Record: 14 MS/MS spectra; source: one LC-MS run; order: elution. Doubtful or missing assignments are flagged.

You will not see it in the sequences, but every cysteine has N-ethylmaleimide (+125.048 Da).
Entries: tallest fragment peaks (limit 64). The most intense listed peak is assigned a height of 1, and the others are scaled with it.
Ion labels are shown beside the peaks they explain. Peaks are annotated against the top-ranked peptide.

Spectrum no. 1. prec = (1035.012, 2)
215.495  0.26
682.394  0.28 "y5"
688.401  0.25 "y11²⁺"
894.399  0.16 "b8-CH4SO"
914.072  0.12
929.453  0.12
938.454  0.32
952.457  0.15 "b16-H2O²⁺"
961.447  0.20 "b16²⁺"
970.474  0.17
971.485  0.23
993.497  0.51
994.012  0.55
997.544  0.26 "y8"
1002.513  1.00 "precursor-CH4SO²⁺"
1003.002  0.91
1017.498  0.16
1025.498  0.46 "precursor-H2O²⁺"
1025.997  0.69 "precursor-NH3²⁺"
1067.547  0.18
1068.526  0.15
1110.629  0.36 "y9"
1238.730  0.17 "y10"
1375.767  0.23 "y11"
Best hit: EVSM[Oxidation]DDHKLSLDELHRK picked at isotope +1
Estimated probability: 0.90
Alternative assignments: none
Formula: C86H142N26O31S | Bond coverage: 6 of 16 | Taxon: Rattus norvegicus | Residues whose order the peaks leave open: E1-D6, S10-D12, E13-R16

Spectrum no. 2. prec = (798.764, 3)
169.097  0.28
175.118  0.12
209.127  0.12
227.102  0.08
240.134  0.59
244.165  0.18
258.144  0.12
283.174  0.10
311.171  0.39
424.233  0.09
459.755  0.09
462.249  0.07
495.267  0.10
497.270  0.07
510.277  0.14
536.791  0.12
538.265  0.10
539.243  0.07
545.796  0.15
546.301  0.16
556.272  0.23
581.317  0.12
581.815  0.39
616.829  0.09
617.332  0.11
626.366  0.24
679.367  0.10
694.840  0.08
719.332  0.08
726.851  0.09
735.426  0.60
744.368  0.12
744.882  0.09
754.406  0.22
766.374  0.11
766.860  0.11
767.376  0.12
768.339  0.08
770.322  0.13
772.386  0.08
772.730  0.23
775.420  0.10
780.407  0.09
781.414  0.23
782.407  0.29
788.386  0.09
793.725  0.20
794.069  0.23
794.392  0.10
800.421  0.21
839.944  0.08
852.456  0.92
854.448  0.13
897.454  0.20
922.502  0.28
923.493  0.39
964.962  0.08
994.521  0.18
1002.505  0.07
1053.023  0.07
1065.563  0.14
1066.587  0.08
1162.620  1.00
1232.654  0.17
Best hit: unassigned

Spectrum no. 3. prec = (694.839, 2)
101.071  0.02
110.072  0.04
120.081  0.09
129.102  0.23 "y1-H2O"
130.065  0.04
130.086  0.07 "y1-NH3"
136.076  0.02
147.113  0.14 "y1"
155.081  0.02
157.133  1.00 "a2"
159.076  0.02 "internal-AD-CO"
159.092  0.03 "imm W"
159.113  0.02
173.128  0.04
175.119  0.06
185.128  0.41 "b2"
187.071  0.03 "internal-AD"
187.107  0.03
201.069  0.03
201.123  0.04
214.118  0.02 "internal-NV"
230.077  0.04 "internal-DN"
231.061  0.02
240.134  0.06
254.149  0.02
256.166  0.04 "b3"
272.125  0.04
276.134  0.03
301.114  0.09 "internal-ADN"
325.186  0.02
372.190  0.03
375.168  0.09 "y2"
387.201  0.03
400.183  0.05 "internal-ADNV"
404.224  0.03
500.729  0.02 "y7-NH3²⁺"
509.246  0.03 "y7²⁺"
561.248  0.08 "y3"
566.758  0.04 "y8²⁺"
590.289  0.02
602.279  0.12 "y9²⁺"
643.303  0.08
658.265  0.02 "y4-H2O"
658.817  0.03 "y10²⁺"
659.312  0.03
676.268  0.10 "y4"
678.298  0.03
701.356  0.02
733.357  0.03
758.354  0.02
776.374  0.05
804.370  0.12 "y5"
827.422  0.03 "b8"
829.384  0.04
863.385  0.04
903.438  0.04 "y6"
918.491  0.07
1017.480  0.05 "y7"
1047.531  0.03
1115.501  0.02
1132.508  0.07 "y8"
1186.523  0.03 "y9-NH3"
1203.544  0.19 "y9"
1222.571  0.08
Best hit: AIADNVKDWCK picked at isotope +1
Estimated probability: 0.99
Alternative assignments: none
Formula: C61H94N16O19S | Bond coverage: 10 of 10 | Residues whose order the peaks leave open: none

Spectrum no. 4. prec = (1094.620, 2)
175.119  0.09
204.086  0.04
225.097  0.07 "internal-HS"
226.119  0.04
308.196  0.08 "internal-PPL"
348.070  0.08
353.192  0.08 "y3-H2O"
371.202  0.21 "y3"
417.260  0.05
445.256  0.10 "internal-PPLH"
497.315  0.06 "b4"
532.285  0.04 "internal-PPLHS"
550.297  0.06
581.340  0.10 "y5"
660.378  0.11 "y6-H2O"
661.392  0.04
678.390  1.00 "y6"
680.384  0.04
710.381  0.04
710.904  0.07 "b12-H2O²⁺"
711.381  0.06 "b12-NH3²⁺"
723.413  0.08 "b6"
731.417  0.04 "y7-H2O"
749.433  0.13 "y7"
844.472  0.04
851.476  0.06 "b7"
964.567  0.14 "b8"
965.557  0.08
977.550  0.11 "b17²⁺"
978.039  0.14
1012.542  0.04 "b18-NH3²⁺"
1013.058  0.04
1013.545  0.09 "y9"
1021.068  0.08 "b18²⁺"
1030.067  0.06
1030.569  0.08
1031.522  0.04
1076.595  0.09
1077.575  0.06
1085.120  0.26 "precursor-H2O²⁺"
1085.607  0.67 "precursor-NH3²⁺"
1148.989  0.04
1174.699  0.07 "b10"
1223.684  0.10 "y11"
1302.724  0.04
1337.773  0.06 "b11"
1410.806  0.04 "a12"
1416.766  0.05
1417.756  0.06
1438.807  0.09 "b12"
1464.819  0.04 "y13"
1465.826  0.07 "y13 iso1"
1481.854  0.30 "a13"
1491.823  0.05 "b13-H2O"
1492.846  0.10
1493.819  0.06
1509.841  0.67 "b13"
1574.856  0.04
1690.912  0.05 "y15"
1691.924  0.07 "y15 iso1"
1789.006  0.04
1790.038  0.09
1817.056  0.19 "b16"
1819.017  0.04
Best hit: QLVRPEQLPIYTAPPLHSK picked at isotope +1
Estimated probability: 0.99
Alternative assignments: none
Formula: C101H163N27O27 | Bond coverage: 12 of 18 | Residues whose order the peaks leave open: Q1-R4, P5-E6, P9-I10, P15-L16

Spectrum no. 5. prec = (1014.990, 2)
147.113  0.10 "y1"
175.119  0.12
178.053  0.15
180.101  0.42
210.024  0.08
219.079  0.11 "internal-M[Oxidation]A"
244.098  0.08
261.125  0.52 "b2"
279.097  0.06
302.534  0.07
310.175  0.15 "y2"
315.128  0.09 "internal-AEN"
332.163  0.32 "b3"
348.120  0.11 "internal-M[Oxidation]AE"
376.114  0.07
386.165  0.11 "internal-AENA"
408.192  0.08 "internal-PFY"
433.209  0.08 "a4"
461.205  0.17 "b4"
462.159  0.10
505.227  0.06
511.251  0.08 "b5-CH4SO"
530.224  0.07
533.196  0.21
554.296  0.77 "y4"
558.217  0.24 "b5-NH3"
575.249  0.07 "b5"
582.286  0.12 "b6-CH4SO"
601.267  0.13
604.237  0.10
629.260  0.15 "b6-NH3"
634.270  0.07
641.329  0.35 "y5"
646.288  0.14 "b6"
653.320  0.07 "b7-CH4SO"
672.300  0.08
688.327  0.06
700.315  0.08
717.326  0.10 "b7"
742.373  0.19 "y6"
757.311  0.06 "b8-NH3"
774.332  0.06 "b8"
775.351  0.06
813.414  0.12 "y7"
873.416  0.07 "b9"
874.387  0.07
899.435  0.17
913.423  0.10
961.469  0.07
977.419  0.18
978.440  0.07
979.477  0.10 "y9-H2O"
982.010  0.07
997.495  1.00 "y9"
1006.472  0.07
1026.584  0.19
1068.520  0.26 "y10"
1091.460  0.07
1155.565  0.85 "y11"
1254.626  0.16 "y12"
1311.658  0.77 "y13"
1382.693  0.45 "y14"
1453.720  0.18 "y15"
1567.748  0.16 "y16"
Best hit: IM[Oxidation]AENAAGVSAPSATSPFYK picked at isotope +1
Estimated probability: 0.99
Alternative assignments: none
Formula: C89H138N22O30S | Bond coverage: 16 of 19 | Taxon: Rattus norvegicus | Residues whose order the peaks leave open: I1-M2, P12-S13, P17-F18

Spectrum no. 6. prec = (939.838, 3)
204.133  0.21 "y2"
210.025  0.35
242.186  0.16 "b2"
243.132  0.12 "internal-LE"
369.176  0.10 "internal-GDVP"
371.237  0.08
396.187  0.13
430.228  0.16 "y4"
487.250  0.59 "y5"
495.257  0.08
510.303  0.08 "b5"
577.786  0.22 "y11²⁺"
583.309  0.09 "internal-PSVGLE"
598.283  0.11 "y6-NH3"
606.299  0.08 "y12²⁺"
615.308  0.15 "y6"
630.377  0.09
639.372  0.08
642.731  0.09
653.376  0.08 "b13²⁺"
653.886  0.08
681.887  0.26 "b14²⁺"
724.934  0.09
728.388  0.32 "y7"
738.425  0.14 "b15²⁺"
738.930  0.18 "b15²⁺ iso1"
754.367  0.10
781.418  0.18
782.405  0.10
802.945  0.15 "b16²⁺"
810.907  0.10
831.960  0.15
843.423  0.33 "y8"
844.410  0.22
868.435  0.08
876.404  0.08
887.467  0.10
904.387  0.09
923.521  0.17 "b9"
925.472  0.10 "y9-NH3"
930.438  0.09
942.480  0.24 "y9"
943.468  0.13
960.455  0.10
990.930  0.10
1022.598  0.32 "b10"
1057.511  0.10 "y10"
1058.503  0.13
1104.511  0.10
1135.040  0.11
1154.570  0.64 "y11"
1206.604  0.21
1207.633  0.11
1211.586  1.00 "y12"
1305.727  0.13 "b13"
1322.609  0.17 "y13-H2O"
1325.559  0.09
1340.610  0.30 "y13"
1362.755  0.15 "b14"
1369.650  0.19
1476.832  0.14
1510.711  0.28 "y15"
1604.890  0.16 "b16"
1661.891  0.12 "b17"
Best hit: LKGPNIKGDVPSVGLEGPDVDLQGPEGK picked at isotope +2
Estimated probability: 0.99
Alternative assignments: none
Formula: C123H203N33O42 | Bond coverage: 17 of 27 | Taxon: Rattus norvegicus | Residues whose order the peaks leave open: L1-K2, G3-N5, I6-D9, P11-V13, P25-E26, G27-K28

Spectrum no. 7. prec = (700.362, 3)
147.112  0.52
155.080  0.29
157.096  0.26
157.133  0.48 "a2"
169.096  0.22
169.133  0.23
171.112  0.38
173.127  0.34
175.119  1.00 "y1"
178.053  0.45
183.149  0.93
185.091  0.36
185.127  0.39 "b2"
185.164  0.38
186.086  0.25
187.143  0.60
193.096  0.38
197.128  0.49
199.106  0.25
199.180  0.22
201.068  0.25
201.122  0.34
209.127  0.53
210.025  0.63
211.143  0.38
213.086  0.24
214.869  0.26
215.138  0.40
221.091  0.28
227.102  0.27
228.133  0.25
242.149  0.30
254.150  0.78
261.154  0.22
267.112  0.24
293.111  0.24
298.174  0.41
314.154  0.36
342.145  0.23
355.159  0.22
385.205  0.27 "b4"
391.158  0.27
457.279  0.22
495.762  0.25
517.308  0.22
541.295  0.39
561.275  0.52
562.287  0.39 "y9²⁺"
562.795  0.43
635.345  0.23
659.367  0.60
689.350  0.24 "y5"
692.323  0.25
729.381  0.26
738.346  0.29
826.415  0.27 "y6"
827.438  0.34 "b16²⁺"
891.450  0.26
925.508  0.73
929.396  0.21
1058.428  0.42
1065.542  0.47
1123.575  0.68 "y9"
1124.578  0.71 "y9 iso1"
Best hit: LAEAVDFGAVPSLHFVHMR picked at isotope +3
Estimated probability: 0.75
Alternative assignments: none

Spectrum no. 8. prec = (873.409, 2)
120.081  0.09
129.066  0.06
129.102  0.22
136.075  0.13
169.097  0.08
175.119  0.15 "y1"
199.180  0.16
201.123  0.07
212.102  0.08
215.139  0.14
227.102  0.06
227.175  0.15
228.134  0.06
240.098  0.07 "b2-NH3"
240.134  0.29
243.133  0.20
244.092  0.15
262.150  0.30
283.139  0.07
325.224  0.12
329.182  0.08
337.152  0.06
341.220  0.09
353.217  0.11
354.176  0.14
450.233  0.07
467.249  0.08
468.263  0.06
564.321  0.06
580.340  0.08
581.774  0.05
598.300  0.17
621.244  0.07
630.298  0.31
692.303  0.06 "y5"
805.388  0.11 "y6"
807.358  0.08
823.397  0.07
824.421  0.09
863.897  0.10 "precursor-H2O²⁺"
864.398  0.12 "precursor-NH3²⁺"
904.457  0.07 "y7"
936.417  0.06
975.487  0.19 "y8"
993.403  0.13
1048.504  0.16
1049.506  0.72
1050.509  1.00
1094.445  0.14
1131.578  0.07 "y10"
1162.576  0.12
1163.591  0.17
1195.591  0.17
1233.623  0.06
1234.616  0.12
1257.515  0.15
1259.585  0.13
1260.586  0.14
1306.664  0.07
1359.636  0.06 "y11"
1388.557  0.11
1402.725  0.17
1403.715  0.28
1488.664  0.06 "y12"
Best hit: QQECGVAVLEQMER picked at isotope +1
Estimated probability: 0.90
Alternative assignments: none
Formula: C71H117N21O26S2 | Bond coverage: 8 of 13 | Taxon: Rattus norvegicus | Residues whose order the peaks leave open: G5-V6, E10-E13

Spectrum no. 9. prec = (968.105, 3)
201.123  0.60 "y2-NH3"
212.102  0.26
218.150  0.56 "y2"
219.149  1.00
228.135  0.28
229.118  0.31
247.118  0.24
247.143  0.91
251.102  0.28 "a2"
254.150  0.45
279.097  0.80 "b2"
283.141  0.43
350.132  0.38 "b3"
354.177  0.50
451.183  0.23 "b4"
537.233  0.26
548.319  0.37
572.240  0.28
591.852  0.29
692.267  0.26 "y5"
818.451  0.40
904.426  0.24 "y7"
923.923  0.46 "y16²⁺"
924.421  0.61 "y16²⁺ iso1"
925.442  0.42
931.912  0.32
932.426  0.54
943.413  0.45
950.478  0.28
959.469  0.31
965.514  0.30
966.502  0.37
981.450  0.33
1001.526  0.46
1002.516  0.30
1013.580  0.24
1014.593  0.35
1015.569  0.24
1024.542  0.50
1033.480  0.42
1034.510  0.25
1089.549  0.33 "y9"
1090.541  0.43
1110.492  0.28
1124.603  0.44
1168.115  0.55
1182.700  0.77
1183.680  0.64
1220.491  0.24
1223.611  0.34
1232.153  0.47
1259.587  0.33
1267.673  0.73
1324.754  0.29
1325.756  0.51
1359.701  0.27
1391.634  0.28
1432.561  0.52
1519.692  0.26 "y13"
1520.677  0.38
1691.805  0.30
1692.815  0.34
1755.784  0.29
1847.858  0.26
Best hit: YDATM[Oxidation]VEINPMVEDADGKVLCMDAK picked at isotope +3
Estimated probability: 0.60
Alternative assignments: YDATMVEINPM[Oxidation]VEDADGKVLCMDAK picked at isotope +3 [0.20]; YDATM[Oxidation]VEIN[Deamidated]PMVEDADGKVLCMDAK picked at isotope +2 [0.05]
Taxon: Rattus norvegicus

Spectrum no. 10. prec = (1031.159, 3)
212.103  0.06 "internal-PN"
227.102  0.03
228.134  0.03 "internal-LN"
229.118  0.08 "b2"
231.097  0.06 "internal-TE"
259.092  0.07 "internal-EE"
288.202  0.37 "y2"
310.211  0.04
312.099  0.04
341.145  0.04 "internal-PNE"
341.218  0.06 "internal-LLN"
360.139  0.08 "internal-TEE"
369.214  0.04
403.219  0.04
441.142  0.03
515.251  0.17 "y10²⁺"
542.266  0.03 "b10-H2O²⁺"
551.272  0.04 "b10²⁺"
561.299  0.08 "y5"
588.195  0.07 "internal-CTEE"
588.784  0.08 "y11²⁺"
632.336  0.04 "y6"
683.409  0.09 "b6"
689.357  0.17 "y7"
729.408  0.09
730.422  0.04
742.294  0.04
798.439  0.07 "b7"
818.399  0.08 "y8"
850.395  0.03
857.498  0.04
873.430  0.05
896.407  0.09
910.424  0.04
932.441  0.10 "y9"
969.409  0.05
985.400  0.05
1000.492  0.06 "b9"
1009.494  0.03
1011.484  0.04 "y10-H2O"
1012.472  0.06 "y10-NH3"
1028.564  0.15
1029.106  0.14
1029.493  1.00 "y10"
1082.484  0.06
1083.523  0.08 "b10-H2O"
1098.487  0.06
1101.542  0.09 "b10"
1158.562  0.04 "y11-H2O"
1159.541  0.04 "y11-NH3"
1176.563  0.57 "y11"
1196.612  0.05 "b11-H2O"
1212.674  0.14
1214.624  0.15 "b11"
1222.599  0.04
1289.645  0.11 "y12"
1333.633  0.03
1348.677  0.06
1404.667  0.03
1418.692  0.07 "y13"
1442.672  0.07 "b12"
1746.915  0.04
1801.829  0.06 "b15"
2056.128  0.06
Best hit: DLLNKVDSDTLCTEEIFPNEGAGTDLR picked at isotope +1
Estimated probability: 0.99
Alternative assignments: none
Formula: C131H208N34O50S | Bond coverage: 17 of 26 | Taxon: Rattus norvegicus | Residues whose order the peaks leave open: D1-L2, L3-V6, S8-D9, T13-E14, G23-D25, L26-R27

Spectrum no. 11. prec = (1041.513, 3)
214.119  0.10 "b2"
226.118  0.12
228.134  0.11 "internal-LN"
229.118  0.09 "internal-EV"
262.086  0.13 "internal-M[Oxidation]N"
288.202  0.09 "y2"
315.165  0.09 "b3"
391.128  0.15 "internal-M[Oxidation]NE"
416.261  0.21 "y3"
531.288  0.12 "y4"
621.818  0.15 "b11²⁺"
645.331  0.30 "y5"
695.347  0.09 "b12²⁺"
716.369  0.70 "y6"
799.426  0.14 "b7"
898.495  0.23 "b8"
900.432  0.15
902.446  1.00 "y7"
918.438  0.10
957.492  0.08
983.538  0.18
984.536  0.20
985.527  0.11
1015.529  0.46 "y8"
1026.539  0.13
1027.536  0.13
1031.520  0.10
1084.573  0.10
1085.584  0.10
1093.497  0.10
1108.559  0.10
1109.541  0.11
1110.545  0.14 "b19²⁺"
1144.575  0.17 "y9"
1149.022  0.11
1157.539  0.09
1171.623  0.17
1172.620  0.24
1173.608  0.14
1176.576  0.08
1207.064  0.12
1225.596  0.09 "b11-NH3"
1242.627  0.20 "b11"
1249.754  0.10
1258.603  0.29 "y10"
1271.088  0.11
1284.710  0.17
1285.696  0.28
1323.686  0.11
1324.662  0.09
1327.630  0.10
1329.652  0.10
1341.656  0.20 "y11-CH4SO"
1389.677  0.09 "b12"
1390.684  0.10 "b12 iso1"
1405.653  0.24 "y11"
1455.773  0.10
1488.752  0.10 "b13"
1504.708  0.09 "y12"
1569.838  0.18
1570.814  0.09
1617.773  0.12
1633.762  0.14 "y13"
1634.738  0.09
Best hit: VNTLNKEVQSEFVEVM[Oxidation]NEIWANDQIR picked at isotope +1
Estimated probability: 0.99
Alternative assignments: none
Formula: C135H213N37O46S | Bond coverage: 18 of 25 | Residues whose order the peaks leave open: V1-N2, L4-E7, Q9-E11, I25-R26

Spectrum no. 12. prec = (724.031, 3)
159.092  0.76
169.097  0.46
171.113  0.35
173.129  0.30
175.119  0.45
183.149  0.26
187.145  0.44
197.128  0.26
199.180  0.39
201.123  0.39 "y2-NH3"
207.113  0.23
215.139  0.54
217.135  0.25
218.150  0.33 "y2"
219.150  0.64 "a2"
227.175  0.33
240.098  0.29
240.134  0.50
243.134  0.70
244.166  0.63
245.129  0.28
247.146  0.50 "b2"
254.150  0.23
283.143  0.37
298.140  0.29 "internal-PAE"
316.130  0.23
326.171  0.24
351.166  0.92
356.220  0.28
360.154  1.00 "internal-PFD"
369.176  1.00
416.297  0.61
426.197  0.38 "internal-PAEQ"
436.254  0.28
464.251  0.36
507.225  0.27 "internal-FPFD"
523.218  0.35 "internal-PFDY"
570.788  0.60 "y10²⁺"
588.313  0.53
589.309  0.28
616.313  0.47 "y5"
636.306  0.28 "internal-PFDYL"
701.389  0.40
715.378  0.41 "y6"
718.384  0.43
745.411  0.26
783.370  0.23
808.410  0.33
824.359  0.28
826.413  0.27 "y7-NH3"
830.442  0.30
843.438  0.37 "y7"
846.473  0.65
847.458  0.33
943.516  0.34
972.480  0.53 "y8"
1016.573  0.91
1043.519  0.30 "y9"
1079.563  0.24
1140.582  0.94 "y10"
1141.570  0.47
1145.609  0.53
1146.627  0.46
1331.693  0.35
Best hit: FVFPFDYLPAEQVCAVAK picked at isotope +1
Estimated probability: 0.90
Alternative assignments: none
Formula: C105H149N21O27S | Bond coverage: 8 of 17 | Taxon: Rattus norvegicus | Residues whose order the peaks leave open: F1-V2, F3-L8, C14-V16, A17-K18

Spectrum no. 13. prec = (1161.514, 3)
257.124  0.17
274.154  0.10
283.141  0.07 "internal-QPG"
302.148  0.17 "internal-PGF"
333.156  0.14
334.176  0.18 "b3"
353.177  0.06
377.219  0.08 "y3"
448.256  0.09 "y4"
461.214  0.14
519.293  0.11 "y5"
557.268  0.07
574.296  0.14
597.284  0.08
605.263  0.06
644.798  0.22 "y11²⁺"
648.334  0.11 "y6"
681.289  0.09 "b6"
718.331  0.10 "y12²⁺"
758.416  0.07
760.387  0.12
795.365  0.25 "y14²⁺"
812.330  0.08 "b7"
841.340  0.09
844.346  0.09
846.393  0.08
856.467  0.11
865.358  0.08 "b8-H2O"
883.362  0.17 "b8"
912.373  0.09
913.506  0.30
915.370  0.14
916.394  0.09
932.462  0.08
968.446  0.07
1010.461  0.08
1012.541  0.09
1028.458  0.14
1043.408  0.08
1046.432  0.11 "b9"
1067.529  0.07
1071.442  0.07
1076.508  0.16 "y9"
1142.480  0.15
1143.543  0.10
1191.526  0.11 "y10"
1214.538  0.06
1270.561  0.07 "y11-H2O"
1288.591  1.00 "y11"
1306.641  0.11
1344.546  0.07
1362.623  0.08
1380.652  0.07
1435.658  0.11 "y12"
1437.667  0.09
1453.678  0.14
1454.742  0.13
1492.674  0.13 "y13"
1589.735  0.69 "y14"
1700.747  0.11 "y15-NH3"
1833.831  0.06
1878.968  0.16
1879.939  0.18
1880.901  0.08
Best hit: AYVMESMAYLTSGMLDQPGFPDCSIEAAMVK picked at isotope +2
Estimated probability: 0.60
Alternative assignments: AYVMESMAYLTSGMLDQ[Deamidated]PGFPDCSIEAAMVK picked at isotope +1 [0.30]
A deamidated peptide is hard to tell from a heavier isotope of the unmodified one.
Taxon: Rattus norvegicus

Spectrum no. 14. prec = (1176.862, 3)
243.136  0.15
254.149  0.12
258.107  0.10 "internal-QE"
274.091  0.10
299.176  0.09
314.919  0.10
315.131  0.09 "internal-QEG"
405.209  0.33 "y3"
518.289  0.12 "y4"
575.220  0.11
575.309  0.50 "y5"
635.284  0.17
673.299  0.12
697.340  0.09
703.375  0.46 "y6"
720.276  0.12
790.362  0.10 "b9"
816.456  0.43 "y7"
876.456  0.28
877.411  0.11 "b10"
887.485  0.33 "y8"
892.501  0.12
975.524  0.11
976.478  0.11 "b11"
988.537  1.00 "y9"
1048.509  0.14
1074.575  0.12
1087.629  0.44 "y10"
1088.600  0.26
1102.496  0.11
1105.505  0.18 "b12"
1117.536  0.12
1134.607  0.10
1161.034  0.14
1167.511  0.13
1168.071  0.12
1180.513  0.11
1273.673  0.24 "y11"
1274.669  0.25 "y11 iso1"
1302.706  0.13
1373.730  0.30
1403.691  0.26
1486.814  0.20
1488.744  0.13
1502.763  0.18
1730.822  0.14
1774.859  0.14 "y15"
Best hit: VGAGGLDGYSVEYCQEGCSEWVTALQGLTER picked at isotope +1
Estimated probability: 0.85
Alternative assignments: none
Formula: C152H227N39O54S2 | Bond coverage: 14 of 30 | Taxon: Rattus norvegicus | Residues whose order the peaks leave open: V1-Y9, Y13-E16, G17-E20, T29-R31

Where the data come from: This sample is of Rattus norvegicus origin. The proteins had been digested by trypsin. Run on Q Exactive HF.